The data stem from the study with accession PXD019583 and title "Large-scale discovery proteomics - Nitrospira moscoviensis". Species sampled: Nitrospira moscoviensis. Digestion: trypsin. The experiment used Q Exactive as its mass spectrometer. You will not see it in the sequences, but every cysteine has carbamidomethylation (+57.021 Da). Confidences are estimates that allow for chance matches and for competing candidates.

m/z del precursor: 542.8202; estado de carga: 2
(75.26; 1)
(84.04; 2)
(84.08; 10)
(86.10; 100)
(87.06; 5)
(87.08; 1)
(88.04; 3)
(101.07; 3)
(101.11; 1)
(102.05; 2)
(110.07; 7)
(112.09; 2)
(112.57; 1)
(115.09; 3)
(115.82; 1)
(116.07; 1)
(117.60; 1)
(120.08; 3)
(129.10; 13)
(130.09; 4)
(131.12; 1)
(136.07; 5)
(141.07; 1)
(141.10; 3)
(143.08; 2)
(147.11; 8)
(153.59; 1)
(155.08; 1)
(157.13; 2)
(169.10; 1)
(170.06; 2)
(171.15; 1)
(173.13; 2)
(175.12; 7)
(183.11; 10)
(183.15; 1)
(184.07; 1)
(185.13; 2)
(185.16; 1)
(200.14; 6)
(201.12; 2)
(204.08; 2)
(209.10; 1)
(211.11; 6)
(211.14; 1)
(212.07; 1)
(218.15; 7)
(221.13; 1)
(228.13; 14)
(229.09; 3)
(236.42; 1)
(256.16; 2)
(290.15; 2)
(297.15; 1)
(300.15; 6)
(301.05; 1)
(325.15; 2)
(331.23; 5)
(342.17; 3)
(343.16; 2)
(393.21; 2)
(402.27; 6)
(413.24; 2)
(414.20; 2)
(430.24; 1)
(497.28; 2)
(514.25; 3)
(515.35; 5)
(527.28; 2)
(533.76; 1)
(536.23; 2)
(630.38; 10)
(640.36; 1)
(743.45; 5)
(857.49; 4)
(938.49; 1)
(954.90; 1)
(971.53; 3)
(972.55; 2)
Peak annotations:
ion	m/z
y1	147.11
y2	218.15
y3	331.23
y4	402.27
y5	515.35
y6	630.38
y7	743.45
b2	228.13
b3	342.17
y1-18	129.10
y1-17	130.09
y2-17	201.12
b2-17	211.11
b3-17	325.15
a2	200.14
int. LA-28	157.13
int. LA	185.13
int. NN	229.09
int. ALA	256.16
int. DLA	300.15
int. NID	343.16
int. IDLA	413.24
imm K-17	84.08
imm L/I	86.10
imm N	87.06
imm D	88.04
imm K	101.11
ID: INNIDLALAK 99%
Modifications: none
Mass error: -2.7 ppm
Matched intensity: 68%
Bond coverage: 8 of 9
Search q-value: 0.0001
Protein: Putative Outer membrane efflux protein (NITMOv2_4293, A0A0K2GI97)
Residues: 317-326
Species: Nitrospira moscoviensis
Neutral mass: 1083.626 Da